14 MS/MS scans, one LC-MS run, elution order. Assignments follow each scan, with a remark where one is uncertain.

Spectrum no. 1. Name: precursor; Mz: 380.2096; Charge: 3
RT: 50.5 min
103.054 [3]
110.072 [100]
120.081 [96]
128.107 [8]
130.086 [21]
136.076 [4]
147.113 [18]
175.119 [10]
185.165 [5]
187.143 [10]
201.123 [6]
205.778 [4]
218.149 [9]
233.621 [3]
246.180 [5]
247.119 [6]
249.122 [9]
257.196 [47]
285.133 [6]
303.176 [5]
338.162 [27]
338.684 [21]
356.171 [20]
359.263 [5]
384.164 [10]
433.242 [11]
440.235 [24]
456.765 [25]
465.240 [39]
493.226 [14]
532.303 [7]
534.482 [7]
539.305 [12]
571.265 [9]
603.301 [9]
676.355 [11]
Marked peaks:
- 147.113: y1
- 218.149: y2
- 433.242: y4
- 532.303: y5
- 285.133: b2
- 356.171: b3
- 493.226: b4
- 247.119: b4²⁺
- 130.086: y1-NH3
- 201.123: y2-NH3
- 338.162: b3-H2O
- 110.072: immonium H
- 120.081: immonium F
Putative peptide: HFAHLVTNAK at M+1
Confidence in the match: 0.99
Next best: nothing close
Monoisotopic mass: 1136.6091 Da

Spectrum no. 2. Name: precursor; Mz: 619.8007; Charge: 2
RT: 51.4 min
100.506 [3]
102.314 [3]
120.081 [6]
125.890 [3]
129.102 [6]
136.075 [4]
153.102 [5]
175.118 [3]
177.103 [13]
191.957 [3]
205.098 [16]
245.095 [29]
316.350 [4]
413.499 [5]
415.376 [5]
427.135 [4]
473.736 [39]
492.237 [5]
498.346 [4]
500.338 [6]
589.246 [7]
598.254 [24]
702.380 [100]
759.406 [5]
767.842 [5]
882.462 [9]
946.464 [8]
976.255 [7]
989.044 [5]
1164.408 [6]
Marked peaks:
- 175.118: y1
- 492.237: y4
- 702.380: y6
- 946.464: y8
- 473.736: y8²⁺
- 205.098: b2
- 882.462: y8-CH4SO
- 177.103: a2
- 245.095: internal PM[Oxidation]
- 120.081: immonium F
Putative peptide: GFSPM[Oxidation]PLESTR at M+1
Confidence in the match: 0.95
Next best: nothing close
Monoisotopic mass: 1236.5809 Da

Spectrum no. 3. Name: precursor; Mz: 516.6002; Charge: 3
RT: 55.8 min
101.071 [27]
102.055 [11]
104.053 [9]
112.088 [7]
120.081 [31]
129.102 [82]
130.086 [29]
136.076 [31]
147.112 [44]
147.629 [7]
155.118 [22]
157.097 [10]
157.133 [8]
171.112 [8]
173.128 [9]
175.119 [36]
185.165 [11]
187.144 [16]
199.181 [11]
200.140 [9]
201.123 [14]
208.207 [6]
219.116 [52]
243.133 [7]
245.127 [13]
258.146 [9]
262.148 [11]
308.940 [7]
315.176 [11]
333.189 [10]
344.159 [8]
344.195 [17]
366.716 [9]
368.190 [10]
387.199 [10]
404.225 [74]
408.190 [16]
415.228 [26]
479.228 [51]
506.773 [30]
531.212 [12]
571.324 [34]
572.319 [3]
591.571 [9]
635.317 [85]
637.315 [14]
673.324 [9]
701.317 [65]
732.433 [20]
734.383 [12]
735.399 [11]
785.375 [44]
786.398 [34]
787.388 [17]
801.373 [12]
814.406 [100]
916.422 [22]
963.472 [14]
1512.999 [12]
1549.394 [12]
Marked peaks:
- 147.112: y1
- 408.190: y4
- 479.228: y5
- 635.317: y7
- 734.383: y8
- 531.212: b5
- 701.317: b7
- 814.406: b8
- 129.102: y1-H2O
- 130.086: y1-NH3
- 415.228: y5-CH4SO
- 673.324: a7
- 104.053: immonium M
- 112.088: immonium R-NH3
Putative peptide: SDRGN[Deamidated]GLLVGVAGM[Oxidation]GK
Confidence in the match: 0.85
Next best: nothing close
Monoisotopic mass: 1546.7773 Da

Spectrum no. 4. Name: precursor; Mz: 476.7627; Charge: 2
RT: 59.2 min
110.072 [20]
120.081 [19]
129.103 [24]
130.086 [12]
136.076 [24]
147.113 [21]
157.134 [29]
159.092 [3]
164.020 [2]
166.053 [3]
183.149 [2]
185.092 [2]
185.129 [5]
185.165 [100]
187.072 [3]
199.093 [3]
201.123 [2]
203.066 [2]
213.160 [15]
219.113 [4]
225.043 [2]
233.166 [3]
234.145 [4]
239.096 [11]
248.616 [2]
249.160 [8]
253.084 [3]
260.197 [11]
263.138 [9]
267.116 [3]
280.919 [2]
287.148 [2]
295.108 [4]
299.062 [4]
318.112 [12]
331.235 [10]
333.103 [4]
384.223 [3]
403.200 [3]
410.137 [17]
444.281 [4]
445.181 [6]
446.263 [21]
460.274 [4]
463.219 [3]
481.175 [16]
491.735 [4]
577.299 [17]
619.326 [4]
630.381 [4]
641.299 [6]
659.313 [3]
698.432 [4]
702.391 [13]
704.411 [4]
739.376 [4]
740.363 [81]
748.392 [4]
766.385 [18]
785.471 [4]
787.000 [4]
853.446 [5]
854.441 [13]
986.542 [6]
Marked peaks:
- 147.113: y1
- 260.197: y2
- 331.235: y3
- 446.263: y4
- 577.299: y5
- 740.363: y6
- 853.446: y7
- 213.160: b2
- 129.103: y1-H2O
- 130.086: y1-NH3
- 185.165: a2
- 157.134: internal AL-CO
- 185.129: internal AL
- 187.072: internal N[Deamidated]A
- 318.112: internal MN[Deamidated]A
- 410.137: internal YMN[Deamidated]
- 481.175: internal YMN[Deamidated]A
- 136.076: immonium Y
Putative peptide: VIYMN[Deamidated]ALK
Confidence in the match: 0.99
Next best: nothing close
Monoisotopic mass: 951.5099 Da

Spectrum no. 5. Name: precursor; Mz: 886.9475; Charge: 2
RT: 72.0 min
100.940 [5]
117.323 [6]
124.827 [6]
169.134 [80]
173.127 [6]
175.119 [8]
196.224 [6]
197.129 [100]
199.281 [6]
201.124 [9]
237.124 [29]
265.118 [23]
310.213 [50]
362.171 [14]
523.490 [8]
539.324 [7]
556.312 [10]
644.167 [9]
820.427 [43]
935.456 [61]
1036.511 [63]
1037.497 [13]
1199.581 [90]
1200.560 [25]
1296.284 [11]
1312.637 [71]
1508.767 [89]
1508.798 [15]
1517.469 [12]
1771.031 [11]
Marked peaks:
- 175.119: y1
- 820.427: y7
- 935.456: y8
- 1036.511: y9
- 1199.581: y10
- 1312.637: y11
- 1508.767: y13
- 265.118: b2
- 362.171: b3
- 556.312: b5-H2O
- 237.124: a2
- 169.134: internal PV-CO
- 173.127: internal TV-CO
- 197.129: internal PV
- 201.124: internal TV
- 310.213: internal PVI
Putative peptide: TYPVIYTN[Deamidated]SMNTVLR
Confidence in the match: 0.98
Next best: nothing close
Monoisotopic mass: 1771.8815 Da

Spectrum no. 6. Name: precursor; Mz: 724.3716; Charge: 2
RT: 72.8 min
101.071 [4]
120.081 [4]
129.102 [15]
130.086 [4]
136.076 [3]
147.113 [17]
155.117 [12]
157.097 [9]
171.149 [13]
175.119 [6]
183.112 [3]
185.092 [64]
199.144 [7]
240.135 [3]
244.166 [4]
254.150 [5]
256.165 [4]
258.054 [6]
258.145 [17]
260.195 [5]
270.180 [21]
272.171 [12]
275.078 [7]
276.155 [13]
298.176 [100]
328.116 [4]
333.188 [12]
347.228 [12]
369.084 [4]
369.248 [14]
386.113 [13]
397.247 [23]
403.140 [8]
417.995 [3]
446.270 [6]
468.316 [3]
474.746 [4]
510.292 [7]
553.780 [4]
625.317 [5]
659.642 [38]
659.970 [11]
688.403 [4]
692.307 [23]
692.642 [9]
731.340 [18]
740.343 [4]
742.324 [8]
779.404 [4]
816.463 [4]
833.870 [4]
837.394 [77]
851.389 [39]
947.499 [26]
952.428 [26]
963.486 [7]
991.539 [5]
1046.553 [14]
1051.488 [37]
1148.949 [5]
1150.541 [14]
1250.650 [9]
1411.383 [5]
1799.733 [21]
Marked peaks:
- 147.113: y1
- 260.195: y2
- 347.228: y3
- 510.292: y4
- 625.317: y5
- 740.343: y6
- 837.394: y7
- 952.428: y8
- 1051.488: y9
- 185.092: b2
- 298.176: b3
- 397.247: b4
- 129.102: y1-H2O
- 130.086: y1-NH3
- 157.097: a2
- 270.180: a3
- 369.248: a4
- 171.149: internal VV-CO
- 199.144: internal VV
- 328.116: internal DPD
- 136.076: immonium Y
Putative peptide: [Delta:H(2)C(2)]-TGLVVDPDDYSIK
Confidence in the match: 0.85
Next best: nothing close
Monoisotopic mass: 1446.7242 Da

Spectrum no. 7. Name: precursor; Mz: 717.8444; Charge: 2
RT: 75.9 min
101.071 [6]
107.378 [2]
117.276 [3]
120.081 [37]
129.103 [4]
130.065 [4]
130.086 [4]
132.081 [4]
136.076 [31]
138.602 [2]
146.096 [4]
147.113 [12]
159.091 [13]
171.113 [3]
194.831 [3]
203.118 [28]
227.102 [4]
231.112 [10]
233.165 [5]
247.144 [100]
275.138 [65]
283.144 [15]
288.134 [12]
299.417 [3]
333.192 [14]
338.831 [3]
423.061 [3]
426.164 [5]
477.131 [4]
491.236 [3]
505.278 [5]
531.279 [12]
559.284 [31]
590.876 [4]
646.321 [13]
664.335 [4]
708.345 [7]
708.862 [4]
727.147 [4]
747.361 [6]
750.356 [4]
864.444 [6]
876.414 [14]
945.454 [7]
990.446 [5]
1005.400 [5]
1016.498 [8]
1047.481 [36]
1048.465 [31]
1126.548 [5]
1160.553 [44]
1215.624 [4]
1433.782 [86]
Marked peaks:
- 147.113: y1
- 333.192: y2
- 646.321: y5
- 747.361: y6
- 990.446: y8
- 1047.481: y9
- 1160.553: y10
- 275.138: b2
- 559.284: b5
- 876.414: b8
- 129.103: y1-H2O
- 130.086: y1-NH3
- 247.144: a2
- 171.113: internal LG
- 227.102: internal PE
- 120.081: immonium F
- 159.091: immonium W
Putative peptide: [Delta:H(2)C(2)]-TFLGNETSPEWK
Confidence in the match: 0.60
Next best: nothing close

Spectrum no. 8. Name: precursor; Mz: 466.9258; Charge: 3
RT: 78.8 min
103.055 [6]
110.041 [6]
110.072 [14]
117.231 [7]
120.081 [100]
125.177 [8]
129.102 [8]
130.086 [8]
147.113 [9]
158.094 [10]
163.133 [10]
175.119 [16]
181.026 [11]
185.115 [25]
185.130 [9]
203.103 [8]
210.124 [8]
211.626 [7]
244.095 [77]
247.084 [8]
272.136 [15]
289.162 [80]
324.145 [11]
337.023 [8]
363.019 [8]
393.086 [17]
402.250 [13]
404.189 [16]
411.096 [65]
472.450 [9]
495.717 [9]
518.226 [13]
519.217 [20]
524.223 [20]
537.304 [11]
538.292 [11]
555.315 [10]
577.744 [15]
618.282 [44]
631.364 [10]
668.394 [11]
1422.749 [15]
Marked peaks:
- 175.119: y1
- 289.162: y2
- 404.189: y3
- 519.217: y4
- 618.282: y5
- 555.315: b5
- 668.394: b6
- 158.094: y1-NH3
- 272.136: y2-NH3
- 210.124: b2-H2O
- 537.304: b5-H2O
- 538.292: b5-NH3
Putative peptide: QVLVDLLVDN[Deamidated]NR
Confidence in the match: 0.99
Next best: nothing close
Monoisotopic mass: 1397.7514 Da

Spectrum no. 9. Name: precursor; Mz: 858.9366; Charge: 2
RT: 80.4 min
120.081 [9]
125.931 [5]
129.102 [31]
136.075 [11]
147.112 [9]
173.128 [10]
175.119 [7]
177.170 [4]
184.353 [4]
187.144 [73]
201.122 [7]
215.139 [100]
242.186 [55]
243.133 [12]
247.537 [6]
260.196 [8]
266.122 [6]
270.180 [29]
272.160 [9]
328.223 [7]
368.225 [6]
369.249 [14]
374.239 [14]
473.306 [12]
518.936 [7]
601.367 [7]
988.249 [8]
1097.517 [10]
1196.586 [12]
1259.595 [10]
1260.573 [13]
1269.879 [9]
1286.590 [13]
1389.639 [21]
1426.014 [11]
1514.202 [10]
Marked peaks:
- 147.112: y1
- 260.196: y2
- 374.239: y3
- 473.306: y4
- 1259.595: y10
- 215.139: b2
- 328.223: b3
- 129.102: y1-H2O
- 242.186: y2-H2O
- 187.144: a2
- 243.133: internal IE
- 120.081: immonium F
- 136.075: immonium Y
Putative peptide: TLIEYDM[Oxidation]DFVVNLK at M+1
Confidence in the match: 0.98
Next best: nothing close
Monoisotopic mass: 1714.8488 Da

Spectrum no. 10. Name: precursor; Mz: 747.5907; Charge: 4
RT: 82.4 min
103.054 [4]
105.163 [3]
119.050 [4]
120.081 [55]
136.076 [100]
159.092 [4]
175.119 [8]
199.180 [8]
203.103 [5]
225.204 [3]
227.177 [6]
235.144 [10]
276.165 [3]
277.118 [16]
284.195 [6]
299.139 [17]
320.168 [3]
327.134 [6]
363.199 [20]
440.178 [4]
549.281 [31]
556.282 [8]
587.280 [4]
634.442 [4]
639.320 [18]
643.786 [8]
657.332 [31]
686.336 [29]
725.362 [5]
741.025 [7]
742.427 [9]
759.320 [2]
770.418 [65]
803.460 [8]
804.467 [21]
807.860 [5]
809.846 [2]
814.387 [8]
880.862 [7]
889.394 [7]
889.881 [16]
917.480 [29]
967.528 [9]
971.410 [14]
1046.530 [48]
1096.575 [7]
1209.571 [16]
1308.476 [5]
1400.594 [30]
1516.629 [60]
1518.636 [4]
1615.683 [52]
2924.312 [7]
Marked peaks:
- 175.119: y1
- 276.165: y2
- 363.199: y3
- 549.281: y4
- 686.336: y5
- 814.387: y6
- 643.786: y10²⁺
- 1516.629: y12
- 1615.683: y13
- 889.881: y14²⁺
- 971.410: y15²⁺
- 556.282: b5
- 657.332: b6
- 770.418: b7
- 917.480: b8
- 1046.530: b9
- 1209.571: b10
- 880.862: y14-H2O²⁺
- 639.320: b6-H2O
- 320.168: b6-H2O²⁺
- 277.118: internal FE
- 299.139: internal YY-CO
- 327.134: internal YY
- 440.178: internal FEY
- 120.081: immonium F
- 136.076: immonium Y
- 159.092: immonium W
Putative peptide: RGVNETIFEYYVDDN[Deamidated]GNWQHWSTR
Confidence in the match: 0.80
Next best: RGVNETIFEYYVDDNGN[Deamidated]WQHWSTR (0.10)
The fragments leave the site open.

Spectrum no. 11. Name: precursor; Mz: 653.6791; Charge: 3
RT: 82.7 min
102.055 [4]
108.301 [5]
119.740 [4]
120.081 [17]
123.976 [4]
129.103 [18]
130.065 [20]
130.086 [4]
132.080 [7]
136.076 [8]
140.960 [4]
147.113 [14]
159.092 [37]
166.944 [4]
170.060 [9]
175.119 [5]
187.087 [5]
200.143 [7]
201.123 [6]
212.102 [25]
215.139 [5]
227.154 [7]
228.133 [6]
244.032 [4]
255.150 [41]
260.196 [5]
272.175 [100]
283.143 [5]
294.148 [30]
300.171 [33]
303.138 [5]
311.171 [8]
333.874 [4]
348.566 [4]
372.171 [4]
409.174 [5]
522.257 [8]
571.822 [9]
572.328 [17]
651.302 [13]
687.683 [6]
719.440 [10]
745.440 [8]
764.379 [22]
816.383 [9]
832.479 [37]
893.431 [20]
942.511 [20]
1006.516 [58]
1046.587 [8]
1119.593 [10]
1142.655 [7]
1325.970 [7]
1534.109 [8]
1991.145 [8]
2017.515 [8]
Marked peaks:
- 147.113: y1
- 260.196: y2
- 745.440: y7
- 832.479: y8
- 1142.655: y11
- 571.822: y11²⁺
- 228.133: b2
- 816.383: b7
- 129.103: y1-H2O
- 130.086: y1-NH3
- 200.143: a2
- 102.055: immonium E
- 159.092: immonium W
- 572.328: y11²⁺ iso1
Putative peptide: LNSSDWLPNVSEASVVLK at M+1
Confidence in the match: 0.90
Next best: nothing close
Monoisotopic mass: 1957.0157 Da

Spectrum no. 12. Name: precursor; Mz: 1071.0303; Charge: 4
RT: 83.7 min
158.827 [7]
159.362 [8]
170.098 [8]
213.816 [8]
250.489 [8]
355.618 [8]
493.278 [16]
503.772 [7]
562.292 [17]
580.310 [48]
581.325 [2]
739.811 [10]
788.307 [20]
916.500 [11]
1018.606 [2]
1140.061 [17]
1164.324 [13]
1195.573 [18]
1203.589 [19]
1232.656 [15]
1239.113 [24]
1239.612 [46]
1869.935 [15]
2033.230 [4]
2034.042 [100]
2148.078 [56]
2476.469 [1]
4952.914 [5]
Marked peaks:
- 916.500: y8
- 2034.042: y18
- 1203.589: y21²⁺
- 1239.113: y22²⁺
- 493.278: b6
- 580.310: b7
- 1232.656: b13
- 562.292: b7-H2O
- 1239.612: y22²⁺ iso1
Putative peptide: GGAPPLSPQQSLVQAEDQAQEDPIDQSLHQAQSEVLNQVK at M+1
Confidence in the match: 0.50
Next best: nothing close

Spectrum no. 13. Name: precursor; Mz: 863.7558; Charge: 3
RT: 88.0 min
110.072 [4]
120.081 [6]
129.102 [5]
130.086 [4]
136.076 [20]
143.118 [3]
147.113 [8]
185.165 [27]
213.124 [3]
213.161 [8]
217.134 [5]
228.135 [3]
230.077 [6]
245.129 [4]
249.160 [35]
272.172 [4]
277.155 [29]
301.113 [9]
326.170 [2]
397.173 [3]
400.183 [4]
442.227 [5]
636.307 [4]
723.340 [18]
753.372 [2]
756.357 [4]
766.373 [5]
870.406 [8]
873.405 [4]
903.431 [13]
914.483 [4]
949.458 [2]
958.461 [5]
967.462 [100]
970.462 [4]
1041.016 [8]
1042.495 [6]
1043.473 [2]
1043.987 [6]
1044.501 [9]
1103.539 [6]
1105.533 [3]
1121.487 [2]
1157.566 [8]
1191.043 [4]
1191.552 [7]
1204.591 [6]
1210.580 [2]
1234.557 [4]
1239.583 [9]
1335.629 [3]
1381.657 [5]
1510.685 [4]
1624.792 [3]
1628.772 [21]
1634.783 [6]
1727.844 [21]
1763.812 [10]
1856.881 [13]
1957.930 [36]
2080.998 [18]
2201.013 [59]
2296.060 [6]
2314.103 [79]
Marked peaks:
- 272.172: y2
- 636.307: y5
- 723.340: y6
- 870.406: y7
- 967.462: y8
- 1043.473: y18²⁺
- 277.155: b2
- 949.458: y8-H2O
- 970.462: y17-NH3²⁺
- 2296.060: y20-NH3
- 249.160: a2
- 120.081: immonium F
- 136.076: immonium Y
Putative peptide: IYLNETEVGPLEELPFSSYNPR with a sodium ion in place of a proton (+21.982 Da) (unlocalised)
Confidence in the match: 0.40
Next best: nothing close

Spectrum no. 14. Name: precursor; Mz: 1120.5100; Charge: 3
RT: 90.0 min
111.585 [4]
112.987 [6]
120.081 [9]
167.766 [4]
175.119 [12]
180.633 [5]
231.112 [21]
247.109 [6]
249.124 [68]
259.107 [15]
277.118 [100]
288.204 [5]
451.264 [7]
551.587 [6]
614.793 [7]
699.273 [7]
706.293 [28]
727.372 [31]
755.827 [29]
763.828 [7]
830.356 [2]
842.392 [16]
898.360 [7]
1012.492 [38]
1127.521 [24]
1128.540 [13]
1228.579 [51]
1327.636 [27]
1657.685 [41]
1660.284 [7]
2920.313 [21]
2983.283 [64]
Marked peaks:
- 175.119: y1
- 288.204: y2
- 451.264: y3
- 727.372: y5
- 842.392: y6
- 1012.492: y8
- 1127.521: y9
- 1228.579: y10
- 614.793: y10²⁺
- 1327.636: y11
- 277.118: b2
- 2920.313: y25-CH4SO
- 259.107: b2-H2O
- 249.124: a2
- 247.109: internal VM[Oxidation]
- 120.081: immonium F
Putative peptide: EFVPC[Carbamidomethyl]GQWMHIDATNVM[Oxidation]VTN[Deamidated]GIDFEYLR
Confidence in the match: 0.40
Next best: EFVPC[Carbamidomethyl]GQWM[Oxidation]HIDATNVMVTN[Deamidated]GIDFEYLR (0.35); EFVPC[Carbamidomethyl]GQW[Oxidation]MHIDATNVMVTN[Deamidated]GIDFEYLR (0.05); EFVP[Oxidation]C[Carbamidomethyl]GQWMHIDATNVMVTN[Deamidated]GIDFEYLR (0.05)
The fragments leave the site open.

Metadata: This sample is of Drosophila melanogaster origin. Conditions of this sample: strain: w1118; material: sperm from seminal vesicles; time: 7 days old; medium: cornmeal medium. Digestion protease: trypsin. Recorded on Q Exactive.